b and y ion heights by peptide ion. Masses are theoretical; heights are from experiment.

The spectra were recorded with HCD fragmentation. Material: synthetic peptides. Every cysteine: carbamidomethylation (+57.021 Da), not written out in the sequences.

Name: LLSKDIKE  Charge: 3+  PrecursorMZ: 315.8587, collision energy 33
148.060|54 "y1"
227.175|3 "b2"
276.155|100 "y2"
316.684|7 "y5^2"
360.200|11 "y6^2"
389.239|28 "y3"
416.742|2 "y7^2"
504.266|30 "y4"
557.329|5 "b5"
632.361|18 "y5"
719.393|30 "y6"

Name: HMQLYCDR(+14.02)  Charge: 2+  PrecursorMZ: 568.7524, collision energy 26
189.135|20 "y1"
269.107|71 "b2"
397.165|11 "b3"
500.223|6 "y7^2"
510.249|6 "b4"
627.255|22 "y4"
740.340|40 "y5"
868.398|100 "y6"
948.370|5 "b7"
999.439|60 "y7"

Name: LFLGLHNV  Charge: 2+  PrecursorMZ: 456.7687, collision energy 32
118.086|6 "y1"
232.129|9 "y2"
261.160|58 "b2"
326.692|4 "y6^2"
369.188|80 "y3"
482.272|10 "y4"
539.294|50 "y5"
652.378|100 "y6"
799.446|33 "y7"

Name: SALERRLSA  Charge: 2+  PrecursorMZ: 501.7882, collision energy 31
159.076|38 "b2"
177.087|25 "y2"
272.160|13 "b3"
290.171|2 "y3"
301.690|100 "y5^2"
357.206|31 "b6^2"
366.212|4 "y6^2"
401.203|2 "b4"
413.748|8 "b7^2"
422.754|20 "y7^2"
446.272|11 "y4"
457.264|27 "b8^2"
458.272|9 "y8^2"
557.304|5 "b5"
602.373|3 "y5"
713.405|1 "b6"
731.416|2 "y6"
844.500|1 "y7"

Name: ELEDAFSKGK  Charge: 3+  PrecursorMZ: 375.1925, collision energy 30
147.113|15 "y1"
204.134|1 "y2"
210.134|6 "y4^2"
243.134|5 "b2"
283.668|15 "y5^2"
319.187|13 "y6^2"
332.229|23 "y3"
376.701|14 "y7^2"
419.261|100 "y4"
441.222|5 "y8^2"
566.330|46 "y5"
637.367|21 "y6"
752.394|13 "y7"
881.436|2 "y8"

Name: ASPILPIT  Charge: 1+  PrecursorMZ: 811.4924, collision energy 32
159.076|2 "b2"
233.150|7 "y2"
256.129|24 "b3"
330.202|100 "y3"
369.213|89 "b4"
443.286|24 "y4"
482.297|40 "b5"
579.350|8 "b6"
653.423|9 "y6"
692.434|2 "b7"

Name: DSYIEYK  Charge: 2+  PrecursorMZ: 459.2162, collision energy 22
147.113|7 "y1"
203.066|40 "b2"
310.176|24 "y2"
358.187|25 "y5^2"
366.130|12 "b3"
401.703|9 "y6^2"
439.219|29 "y3"
479.214|4 "b4"
552.303|81 "y4"
608.256|2 "b5"
715.366|100 "y5"
802.398|6 "y6"

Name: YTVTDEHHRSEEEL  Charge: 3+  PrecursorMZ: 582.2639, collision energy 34
132.102|16 "y1"
261.145|2 "y2"
265.118|33 "b2"
390.187|2 "y3"
450.215|2 "y7^2"
518.744|25 "y8^2"
583.265|23 "y9^2"
606.262|2 "y5"
640.779|17 "y10^2"
678.302|2 "b11^2"
691.303|76 "y11^2"
740.837|100 "y12^2"
742.824|3 "b12^2"
762.363|26 "y6"
791.361|73 "y13^2"
807.345|5 "b13^2"
899.422|46 "y7"
1036.481|14 "y8"
1165.523|7 "y9"
1280.550|8 "y10"
1381.598|13 "y11"

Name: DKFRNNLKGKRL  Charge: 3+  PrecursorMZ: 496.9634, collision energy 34
132.102|4 "y1"
244.129|22 "b2"
301.211|13 "y5^2"
357.753|9 "y6^2"
388.196|16 "b6^2"
416.298|6 "y3"
444.738|4 "b7^2"
473.319|100 "y4"
508.785|10 "b8^2"
549.846|12 "y9^2"
601.414|69 "y5"
623.381|91 "y10^2"
714.498|6 "y6"
775.385|21 "b6"
888.469|16 "b7"

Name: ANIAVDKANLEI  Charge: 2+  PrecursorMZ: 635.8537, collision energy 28
132.102|13 "y1"
186.087|100 "b2"
261.145|7 "y2"
299.171|54 "b3"
370.208|26 "b4"
374.229|2 "y3"
449.243|5 "b9^2"
469.277|8 "b5"
505.785|5 "b10^2"
543.314|2 "y10^2"
570.306|3 "b11^2"
584.304|2 "b6"
687.404|4 "y6"
712.399|11 "b7"
783.436|4 "b8"
802.430|22 "y7"
897.479|14 "b9"
901.499|29 "y8"
972.536|39 "y9"
1010.563|14 "b10"
1085.620|8 "y10"
1139.605|6 "b11"

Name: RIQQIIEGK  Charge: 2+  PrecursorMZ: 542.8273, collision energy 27
147.113|15 "y1"
204.134|80 "y2"
263.658|4 "b4^2"
270.192|2 "b2"
320.200|8 "b5^2"
333.177|29 "y3"
398.251|3 "b3"
441.264|3 "b7^2"
446.261|14 "y4"
526.310|11 "b4"
559.345|3 "y5"
639.394|41 "b5"
752.478|58 "b6"
881.520|100 "b7"
938.542|26 "b8"

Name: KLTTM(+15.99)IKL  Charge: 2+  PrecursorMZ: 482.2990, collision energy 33
132.102|8 "y1"
242.186|42 "b2"
260.197|79 "y2"
343.234|8 "b3"
373.281|17 "y3"
444.282|8 "b4"
520.316|12 "y4"
591.317|25 "b5"
621.364|17 "y5"
704.401|50 "b6"
722.412|100 "y6"
832.496|4 "b7"
835.496|54 "y7"